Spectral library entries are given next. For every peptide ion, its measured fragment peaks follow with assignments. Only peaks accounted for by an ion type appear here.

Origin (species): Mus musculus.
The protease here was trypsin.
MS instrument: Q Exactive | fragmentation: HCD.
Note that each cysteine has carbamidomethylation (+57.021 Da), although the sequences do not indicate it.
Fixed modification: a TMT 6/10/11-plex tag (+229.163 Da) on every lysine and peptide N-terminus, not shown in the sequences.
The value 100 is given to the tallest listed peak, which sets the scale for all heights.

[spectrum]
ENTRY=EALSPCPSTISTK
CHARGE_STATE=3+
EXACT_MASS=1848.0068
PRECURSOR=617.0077
mz	norm. int.	ion
133.043	10	C(cam) immonium
157.097	11	internal SP-CO
167.081	17	internal SP-H2O
185.092	12	internal SP
201.123	4	internal LS
230.095	20	internal PC-CO
230.170	59	tag ion
258.090	18	internal PC
268.129	20	internal PST-H2O
286.139	5	internal PST
331.217	3	a1
359.212	13	b1
376.275	42	y1
380.741	3	y5-H2O^2
402.254	5	a2
430.249	26	b2
477.322	27	y2
515.337	7	a3
543.333	43	b3
546.344	3	y3-H2O
564.354	85	y3
602.369	8	a4
612.354	34	b4-H2O
630.365	100	b4
677.438	20	y4
778.486	12	y5
859.452	21	a6
865.517	7	y6
887.447	37	b6
962.570	15	y7
1154.568	4	b9-H2O
Match confidence: 0.99

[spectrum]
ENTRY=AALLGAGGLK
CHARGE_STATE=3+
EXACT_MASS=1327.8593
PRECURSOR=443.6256
mz	norm. int.	ion
143.117	13	internal LG-CO
171.112	4	internal LG
186.087	6	internal GAG
230.170	60	tag ion
245.183	5	y2^2
273.212	4	a1
301.207	12	b1
344.251	7	a2
372.243	48	b2
376.275	100	y1
457.334	12	a3
485.327	79	b3
489.358	20	y2
546.380	16	y3
570.417	3	a4
598.411	22	b4
603.401	29	y4
655.432	56	b5
674.438	3	y5
731.458	7	y6
783.489	4	b7
840.509	5	b8
Match confidence: 0.99

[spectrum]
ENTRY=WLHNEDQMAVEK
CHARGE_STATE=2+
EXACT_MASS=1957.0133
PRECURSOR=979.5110
mz	norm. int.	ion
110.071	14	H immonium
230.170	100	tag ion
244.092	4	internal NE
251.150	6	internal LH
252.108	4	internal HN
376.275	41	y1
388.254	17	a1
416.248	57	b1
501.337	8	a2
505.317	23	y2
512.756	3	b6^2
529.332	35	b2
576.784	8	b7^2
604.385	13	y3
638.396	8	a3
666.390	15	b3
675.422	15	y4
715.349	4	y10^2
780.434	10	b4
806.463	10	y5
909.476	7	b5
917.494	6	y6-NH3
934.520	13	y6
970.999	4	precursor-NH3^2
1024.503	20	b6
1049.548	6	y7
1152.564	8	b7
1178.589	6	y8
1283.599	6	b8
1292.630	14	y9
1354.635	7	b9
1429.688	12	y10
1453.698	4	b10
1542.773	5	y11
Match confidence: 0.99

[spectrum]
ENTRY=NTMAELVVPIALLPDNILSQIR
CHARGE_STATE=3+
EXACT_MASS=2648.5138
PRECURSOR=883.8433
mz	norm. int.	ion
101.071	11	Q immonium
102.055	12	E immonium
175.119	23	y1
230.170	79	tag ion
282.181	78	internal PIA
327.129	17	internal PDN
395.264	17	internal PIAL
440.212	11	internal LPDN
445.261	7	b2
503.293	10	y4
553.298	7	internal PDNIL
576.300	14	b3
616.377	6	y5
647.336	16	b4
776.379	100	b5
843.503	34	y7
861.467	7	a6
889.462	86	b6
958.529	7	y8
988.531	68	b7
1055.581	94	y9
1087.600	48	b8
1168.668	13	y10
1281.750	11	y11
1352.787	6	y12
1353.790	7	y12+i
1562.926	24	y14
Match confidence: 0.99

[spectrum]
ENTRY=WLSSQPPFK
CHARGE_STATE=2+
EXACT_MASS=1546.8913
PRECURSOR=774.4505
mz	norm. int.	ion
101.071	3	Q immonium
120.081	5	F immonium
201.123	2	internal LS
216.097	3	internal SQ
230.170	100	tag ion
342.181	2	internal PPF
376.275	27	y1
388.254	16	a1
416.249	43	b1
501.337	6	a2
523.343	6	y2
529.332	20	b2
588.370	2	a3
598.354	3	b3-H2O
616.364	15	b3
620.395	27	y3
685.386	9	b4-H2O
699.437	2	y4-H2O
703.396	15	b4
717.448	96	y4
765.937	3	precursor-NH3^2
803.459	14	a5
813.443	8	b5-H2O
828.479	8	y5-NH3
831.454	27	b5
932.539	4	y6
1019.569	7	y7
1132.654	6	y8
Match confidence: 0.99